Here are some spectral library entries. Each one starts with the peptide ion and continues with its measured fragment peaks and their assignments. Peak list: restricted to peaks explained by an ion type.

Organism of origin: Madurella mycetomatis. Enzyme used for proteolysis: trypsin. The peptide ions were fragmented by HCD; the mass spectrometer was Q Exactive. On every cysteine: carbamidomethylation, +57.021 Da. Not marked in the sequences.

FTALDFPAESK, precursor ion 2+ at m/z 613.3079
141.102	120	internal-PA-CO
145.097	93	internal-TA-CO
147.113	75	y1
157.133	135	internal-AL-CO
169.097	228	internal-PA
173.092	103	internal-TA
185.129	97	internal-AL
221.129	437	a2
229.118	80	internal-LD
231.113	896	b2-H2O
234.145	221	y2
249.124	140	b2
298.139	351	internal-PAE
300.157	179	internal-ALD
302.150	367	b3-H2O
345.178	221	y3-H2O
363.187	143	y3
385.172	132	internal-PAES
513.267	102	y5-H2O
531.278	999	y5
660.333	106	y6-H2O
678.345	387	y6
793.371	234	y7
906.458	109	y8
977.496	178	y9
Estimated confidence: 99%

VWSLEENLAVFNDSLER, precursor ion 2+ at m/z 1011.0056
159.092	300	immonium W
175.119	279	y1
201.123	286	internal-SL
286.157	222	b2
373.134	198	internal-EEN
373.186	443	b3
504.276	752	y4
880.410	592	y7
979.487	636	y8
1050.516	999	y9
1163.608	330	y10
1535.739	304	y13
Estimated confidence: 99%